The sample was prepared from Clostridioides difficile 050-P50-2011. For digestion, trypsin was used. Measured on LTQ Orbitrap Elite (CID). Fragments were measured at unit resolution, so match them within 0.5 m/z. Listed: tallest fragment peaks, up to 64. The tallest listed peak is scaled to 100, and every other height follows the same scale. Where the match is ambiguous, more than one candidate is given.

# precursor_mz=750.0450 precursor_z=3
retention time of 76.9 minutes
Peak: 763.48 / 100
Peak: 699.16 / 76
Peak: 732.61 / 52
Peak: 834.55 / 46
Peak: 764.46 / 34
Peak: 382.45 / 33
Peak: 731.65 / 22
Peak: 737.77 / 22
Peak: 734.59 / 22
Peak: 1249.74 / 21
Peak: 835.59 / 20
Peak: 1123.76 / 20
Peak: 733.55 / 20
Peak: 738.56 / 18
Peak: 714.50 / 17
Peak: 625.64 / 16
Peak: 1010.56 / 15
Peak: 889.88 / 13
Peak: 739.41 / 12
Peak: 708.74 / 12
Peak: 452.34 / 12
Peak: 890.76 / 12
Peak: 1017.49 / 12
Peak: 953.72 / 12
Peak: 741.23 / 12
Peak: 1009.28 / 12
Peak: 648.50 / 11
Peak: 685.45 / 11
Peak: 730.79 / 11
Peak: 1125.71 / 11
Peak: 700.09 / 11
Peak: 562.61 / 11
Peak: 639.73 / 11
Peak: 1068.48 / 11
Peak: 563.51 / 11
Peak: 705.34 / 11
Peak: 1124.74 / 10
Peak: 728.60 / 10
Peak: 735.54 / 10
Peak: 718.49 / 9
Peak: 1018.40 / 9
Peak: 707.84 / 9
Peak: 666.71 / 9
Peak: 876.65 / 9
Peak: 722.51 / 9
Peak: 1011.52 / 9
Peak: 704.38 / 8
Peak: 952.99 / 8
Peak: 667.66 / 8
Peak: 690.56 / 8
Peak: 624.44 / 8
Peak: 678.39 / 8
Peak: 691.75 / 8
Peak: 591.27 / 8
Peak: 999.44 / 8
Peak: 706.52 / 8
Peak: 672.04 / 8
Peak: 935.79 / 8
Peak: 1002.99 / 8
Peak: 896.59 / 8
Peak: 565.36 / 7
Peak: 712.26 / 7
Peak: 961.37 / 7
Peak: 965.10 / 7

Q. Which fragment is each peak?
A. 452.34 = y4, 565.36 = y5, 763.48 = y7, 382.45 = y7++, 834.55 = y8, 1125.71 = y11, 1017.49 = y19++, 624.44 = b5, 1010.56 = b9, 1123.76 = b10, 562.61 = b10++, 707.84 = b13++, 1249.74 = b12-H2O, 625.64 = b12-H2O++, 699.16 = b13-H2O++, 734.59 = b14-H2O++, 648.50 = y13++ or y6-H2O, 764.46 = y7 13C, 835.59 = y8 13C, 1011.52 = b9 13C, 1124.74 = b10 13C

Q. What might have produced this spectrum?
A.
- ITDFFDTLGIGSFAPTIAM[+15.9949]SK - 0.99